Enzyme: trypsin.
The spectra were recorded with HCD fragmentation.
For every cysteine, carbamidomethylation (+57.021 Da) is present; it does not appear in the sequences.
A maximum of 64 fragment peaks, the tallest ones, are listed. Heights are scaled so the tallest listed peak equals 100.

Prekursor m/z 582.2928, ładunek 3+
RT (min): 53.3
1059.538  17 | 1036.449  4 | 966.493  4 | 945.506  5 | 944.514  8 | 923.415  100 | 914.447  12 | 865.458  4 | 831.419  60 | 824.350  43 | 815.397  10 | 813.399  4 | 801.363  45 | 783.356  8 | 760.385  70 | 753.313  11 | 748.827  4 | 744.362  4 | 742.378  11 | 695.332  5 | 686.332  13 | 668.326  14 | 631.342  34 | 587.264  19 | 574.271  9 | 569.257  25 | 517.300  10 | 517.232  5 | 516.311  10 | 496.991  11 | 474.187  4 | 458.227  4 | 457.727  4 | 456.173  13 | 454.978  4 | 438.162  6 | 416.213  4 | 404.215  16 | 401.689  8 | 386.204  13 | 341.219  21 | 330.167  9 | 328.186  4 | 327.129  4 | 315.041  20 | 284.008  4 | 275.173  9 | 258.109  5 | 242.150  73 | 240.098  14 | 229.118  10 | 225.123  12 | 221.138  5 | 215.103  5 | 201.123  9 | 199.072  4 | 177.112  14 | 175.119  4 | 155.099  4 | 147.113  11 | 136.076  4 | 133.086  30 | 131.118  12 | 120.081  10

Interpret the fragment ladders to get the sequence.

The neutral mass of the precursor (m/z 582.2928, 3+) is 1743.857 Da.

Start at 19.018 (water plus a proton) and follow the y series from the C-terminus:
y1 147.113: +128.095 = K
y2 275.173: +128.060 = Q
y3 404.215: +129.042 = a gap consistent with E
y4 517.300: +113.085 = L/I
y5 631.342: +114.042 = N
y6 760.385: +129.043 = E
y7 831.419: +71.034 = A
y8 944.514: +113.095 = L/I
y9 1059.538: +115.024 = D
Spacing between the final y ion and MH+: 685.33 = an unresolved gap

The b series goes from the N-terminus, and its starting value is a proton (1.007):
b2 258.109: +257.102 = a gap, perhaps A + W, or C(+57.02) + P, or E + Q
b4 474.187: +216.078 = a gap, perhaps D + T, or E + S
b5 587.264: +113.077 = L/I
b6 686.332: +99.068 = V
b7 801.363: +115.031 = D
b8 914.447: +113.084 = L/I

Sequence with mass gaps: {257.102}{216.078}LVDLAENL{129.042}QK. Any L could be I.

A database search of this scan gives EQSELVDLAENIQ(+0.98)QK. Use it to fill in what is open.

257.102 = EQ (calculated 257.101)
216.078 = SE (calculated 216.075)
129.042 = Q(+0.98) (calculated 129.043)
Total: 1743.853 Da calculated, 1743.857 Da from the precursor.

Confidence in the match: 90%
Could also be: EQSELVDLAENIQQ(+0.98)K, 5%
Peak annotations, assuming the first: 147.113 y1; 201.123 int DL-CO; 215.103 int VD; 229.118 int DL; 240.098 b2-H2O; 258.109 b2; 275.173 y2; 327.129 b3-H2O; 328.186 int LVD; 330.167 int SEL; 386.204 y3-H2O; 404.215 y3; 416.213 y7 2+; 456.173 b4-H2O; 458.227 int QSEL; 474.187 b4; 517.300 y4; 569.257 b5-H2O; 587.264 b5; 631.342 y5; 668.326 b6-H2O; 686.332 b6; 742.378 y6-H2O; 760.385 y6; 783.356 b7-H2O; 801.363 b7; 813.399 y7-H2O; 831.419 y7; 914.447 b8; 944.514 y8; 1059.538 y9